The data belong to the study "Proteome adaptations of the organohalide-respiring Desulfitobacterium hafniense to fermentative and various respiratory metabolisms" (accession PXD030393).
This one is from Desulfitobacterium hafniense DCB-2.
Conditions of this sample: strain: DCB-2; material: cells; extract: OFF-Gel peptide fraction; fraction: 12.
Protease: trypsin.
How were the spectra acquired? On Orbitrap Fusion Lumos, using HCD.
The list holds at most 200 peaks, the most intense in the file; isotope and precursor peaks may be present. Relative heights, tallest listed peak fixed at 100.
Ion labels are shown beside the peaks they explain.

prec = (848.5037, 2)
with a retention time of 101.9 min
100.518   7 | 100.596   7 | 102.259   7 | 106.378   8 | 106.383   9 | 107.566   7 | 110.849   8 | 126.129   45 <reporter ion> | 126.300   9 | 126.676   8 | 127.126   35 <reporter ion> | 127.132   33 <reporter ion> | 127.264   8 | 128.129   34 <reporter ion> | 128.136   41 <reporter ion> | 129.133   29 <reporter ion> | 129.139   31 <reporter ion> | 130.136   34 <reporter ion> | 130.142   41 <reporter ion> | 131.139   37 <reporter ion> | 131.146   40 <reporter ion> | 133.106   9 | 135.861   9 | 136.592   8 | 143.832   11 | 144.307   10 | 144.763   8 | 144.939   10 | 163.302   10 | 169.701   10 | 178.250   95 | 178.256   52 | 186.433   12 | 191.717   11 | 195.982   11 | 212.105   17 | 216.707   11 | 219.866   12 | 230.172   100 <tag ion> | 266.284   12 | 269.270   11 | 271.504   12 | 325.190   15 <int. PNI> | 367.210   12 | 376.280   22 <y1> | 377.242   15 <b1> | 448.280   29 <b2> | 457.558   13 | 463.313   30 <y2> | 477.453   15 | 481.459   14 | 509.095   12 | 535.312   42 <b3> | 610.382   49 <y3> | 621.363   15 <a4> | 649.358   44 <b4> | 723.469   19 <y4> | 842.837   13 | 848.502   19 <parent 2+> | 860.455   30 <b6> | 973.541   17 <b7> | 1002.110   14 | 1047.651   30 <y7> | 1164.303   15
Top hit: [TMT6plex]-FASNPNILFSK[TMT6plex]
Conf.: firm, 99%
Also possible: none
Modified residues: a TMT 6/10/11-plex tag on the N-terminus and a TMT 6/10/11-plex tag on K11
Elemental formula: C74[13C]8H128N16[15N]2O20
Calculated monoisotopic mass: 1694.9761 Da
Error: +9.8 ppm
Share of listed intensity explained: 63%
Backbone bonds with an ion: 9 of 10
From protein: Stage 0 sporulation protein A homolog (Dhaf_1529, B8FP56)
Residues: 166-176
Species: Desulfitobacterium hafniense
Observed mass: 1694.993 Da
Stretches of unproven order: P5-N6